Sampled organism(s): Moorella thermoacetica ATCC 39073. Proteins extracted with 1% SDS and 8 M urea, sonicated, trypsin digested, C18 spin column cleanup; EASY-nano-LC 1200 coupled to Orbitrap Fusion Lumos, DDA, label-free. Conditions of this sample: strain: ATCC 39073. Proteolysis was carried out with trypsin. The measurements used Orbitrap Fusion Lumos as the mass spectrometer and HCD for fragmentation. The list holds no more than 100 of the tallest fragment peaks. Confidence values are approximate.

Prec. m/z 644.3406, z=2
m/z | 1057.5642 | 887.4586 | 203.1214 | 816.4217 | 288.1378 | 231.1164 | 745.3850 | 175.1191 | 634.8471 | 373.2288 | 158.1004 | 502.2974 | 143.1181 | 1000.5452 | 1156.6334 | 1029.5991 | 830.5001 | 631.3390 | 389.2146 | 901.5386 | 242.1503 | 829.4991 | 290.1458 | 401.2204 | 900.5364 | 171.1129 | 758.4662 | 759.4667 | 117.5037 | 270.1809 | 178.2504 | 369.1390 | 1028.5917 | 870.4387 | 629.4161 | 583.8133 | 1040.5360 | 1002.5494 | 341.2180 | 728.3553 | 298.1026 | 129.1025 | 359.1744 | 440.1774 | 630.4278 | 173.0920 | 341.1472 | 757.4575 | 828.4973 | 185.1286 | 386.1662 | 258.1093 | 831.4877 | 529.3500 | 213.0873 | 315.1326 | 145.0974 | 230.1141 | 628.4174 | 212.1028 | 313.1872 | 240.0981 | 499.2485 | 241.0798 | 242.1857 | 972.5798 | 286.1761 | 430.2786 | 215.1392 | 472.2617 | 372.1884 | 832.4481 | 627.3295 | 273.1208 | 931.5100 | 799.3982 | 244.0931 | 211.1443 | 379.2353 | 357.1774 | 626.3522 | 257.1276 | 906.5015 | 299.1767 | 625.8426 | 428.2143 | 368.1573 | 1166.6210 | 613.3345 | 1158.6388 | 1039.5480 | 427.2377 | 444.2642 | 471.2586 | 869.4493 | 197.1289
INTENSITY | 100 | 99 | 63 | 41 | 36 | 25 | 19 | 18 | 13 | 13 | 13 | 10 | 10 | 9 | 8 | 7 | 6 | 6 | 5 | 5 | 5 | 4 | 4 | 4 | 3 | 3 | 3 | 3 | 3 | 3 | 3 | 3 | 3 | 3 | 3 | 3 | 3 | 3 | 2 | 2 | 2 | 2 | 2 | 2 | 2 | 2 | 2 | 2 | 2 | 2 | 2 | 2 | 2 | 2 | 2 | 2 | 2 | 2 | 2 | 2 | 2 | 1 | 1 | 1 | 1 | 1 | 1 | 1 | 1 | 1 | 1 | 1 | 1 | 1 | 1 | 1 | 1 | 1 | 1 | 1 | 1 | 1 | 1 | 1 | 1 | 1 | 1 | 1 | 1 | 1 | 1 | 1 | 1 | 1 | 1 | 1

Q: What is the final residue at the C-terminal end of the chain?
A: Residue: arginine (R).

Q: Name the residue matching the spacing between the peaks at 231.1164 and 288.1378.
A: The step is 57.0214; glycine (G) has residue mass 57.0215 and matches it.

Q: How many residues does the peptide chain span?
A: The peptide is 12 residues long.

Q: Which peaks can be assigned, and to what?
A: 1057.56 = y10 | 887.46 = y8 | 203.12 = a2 | 816.42 = y7 | 288.14 = b3 | 231.12 = b2 | 745.39 = y6 | 175.12 = y1 | 373.23 = a4 | 502.30 = y4 | 143.12 = internal GI-CO | 1000.55 = y9 | 1156.63 = y11 | 631.34 = y5 | 389.21 = y3 | 242.15 = internal GIA | 290.15 = y2 | 401.22 = b4 | 171.11 = internal GI | 270.18 = internal VGI | 870.44 = y8-NH3 | 1040.54 = y10-NH3 | 341.22 = internal VGIA | 728.36 = y6-NH3 | 185.13 = internal IA | 313.19 = internal GIAA | 472.26 = b5 | 372.19 = y3-NH3 | 273.12 = y2-NH3 | 799.40 = y7-NH3 | 244.09 = internal NE | 357.18 = internal NEL | 428.21 = internal ANEL | 613.33 = y5-H2O | 1039.55 = y10-H2O | 444.26 = a5 | 869.45 = y8-H2O

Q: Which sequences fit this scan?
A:
#1 MVGIAANELVDR | 0.99
Probable second peptide in the scan: QEGAAAEVVAAIR/2 at m/z 642.85, with 258.11 = b2 | 315.13 = b3 | 386.17 = b4 | 430.28 = y4 | 529.35 = y5 | 628.42 = y6 | 757.46 = y7 | 828.50 = y8